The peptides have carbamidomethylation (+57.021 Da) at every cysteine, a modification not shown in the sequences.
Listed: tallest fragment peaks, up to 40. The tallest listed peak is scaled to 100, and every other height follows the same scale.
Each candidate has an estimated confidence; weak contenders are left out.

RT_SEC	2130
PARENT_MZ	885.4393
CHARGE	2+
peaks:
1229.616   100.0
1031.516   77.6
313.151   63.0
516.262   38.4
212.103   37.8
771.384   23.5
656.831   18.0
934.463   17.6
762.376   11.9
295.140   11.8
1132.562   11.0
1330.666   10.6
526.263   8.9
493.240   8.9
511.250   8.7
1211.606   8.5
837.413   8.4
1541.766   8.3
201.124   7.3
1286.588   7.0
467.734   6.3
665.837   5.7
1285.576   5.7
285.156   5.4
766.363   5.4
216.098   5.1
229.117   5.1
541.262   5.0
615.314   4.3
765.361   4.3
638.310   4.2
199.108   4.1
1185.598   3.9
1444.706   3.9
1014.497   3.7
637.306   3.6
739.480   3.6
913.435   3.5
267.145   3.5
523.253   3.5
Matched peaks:
526.263 y4
837.413 y7 +PVD
934.463 y8 +P
467.734 y8++
1031.516 y9 +P
516.262 y9++
1132.562 y10 +T
1229.616 y11 +P
615.314 y11++
1330.666 y12 +T
665.837 y12++
1444.706 y13 +N
1541.766 y14 +P
771.384 y14++
229.117 b2 +VE
541.262 b5 +PNT
638.310 b6 +P
1014.497 y9-NH3
1211.606 y11-H2O
656.831 y12-H2O++
762.376 y14-H2O++
523.253 b5-H2O
201.124 a2
199.108 internal TP
212.103 internal PN
216.098 internal NT
295.140 internal PNT-H2O
313.151 internal PNT
511.250 internal PNTPT
Leading candidate: VEPNTPTPPPVDRYTS
Confidence: 0.99
PTMs: none | Molecular formula: C78H120N20O27 | Theoretical neutral mass: 1768.8632 Da | Error: +0.5 ppm | Backbone bonds with an ion: 9 of 15 | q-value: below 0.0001 | Protein's organism: Frankia alni | Neutral mass: 1768.864 Da | Residues the ladder does not order: V1-E2, P10-D12, R13-S16

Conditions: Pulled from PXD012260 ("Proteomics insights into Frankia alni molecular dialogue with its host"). Sampled organism(s): Frankia alni ACN14a. Experimental condition: strain: ACN14a. The protease here was trypsin. MS used: Q Exactive.